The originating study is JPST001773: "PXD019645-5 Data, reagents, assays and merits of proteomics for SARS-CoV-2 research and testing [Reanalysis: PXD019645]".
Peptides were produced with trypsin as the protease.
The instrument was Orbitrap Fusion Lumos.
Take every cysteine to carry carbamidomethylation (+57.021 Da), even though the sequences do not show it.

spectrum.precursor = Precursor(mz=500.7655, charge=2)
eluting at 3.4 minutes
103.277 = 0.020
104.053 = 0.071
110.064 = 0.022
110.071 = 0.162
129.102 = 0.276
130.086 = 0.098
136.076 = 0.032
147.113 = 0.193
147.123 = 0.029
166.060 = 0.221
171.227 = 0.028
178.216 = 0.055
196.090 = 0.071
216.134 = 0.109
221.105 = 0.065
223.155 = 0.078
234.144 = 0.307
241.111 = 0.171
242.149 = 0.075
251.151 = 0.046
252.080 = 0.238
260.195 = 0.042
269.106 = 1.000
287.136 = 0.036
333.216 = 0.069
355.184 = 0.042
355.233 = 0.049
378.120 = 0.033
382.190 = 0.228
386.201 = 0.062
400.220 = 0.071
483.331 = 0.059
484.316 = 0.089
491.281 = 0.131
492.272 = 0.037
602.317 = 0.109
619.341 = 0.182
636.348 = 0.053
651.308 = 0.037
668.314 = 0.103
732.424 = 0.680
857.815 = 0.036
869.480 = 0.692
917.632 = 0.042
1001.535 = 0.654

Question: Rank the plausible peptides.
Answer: MHIQSAVSK
P(correct): 99%
Next best: nothing close

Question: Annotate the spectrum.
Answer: {"269.106": "b2", "869.480": "y8", "732.424": "y7", "234.144": "y2", "129.102": "y1-H2O", "382.190": "b3", "147.113": "y1", "619.341": "y6", "241.111": "a2", "110.071": "H immonium", "491.281": "y5", "602.317": "y6-NH3", "216.134": "y2-H2O", "668.314": "b6", "130.086": "y1-NH3", "223.155": "internal HI-CO", "242.149": "internal IQ", "104.053": "M immonium", "400.220": "internal IQSA", "333.216": "y3", "386.201": "internal QSAV", "251.151": "internal HI", "287.136": "internal QSA"}

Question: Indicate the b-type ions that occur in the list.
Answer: b2, b3 and b6.

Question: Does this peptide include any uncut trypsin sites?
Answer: There are none.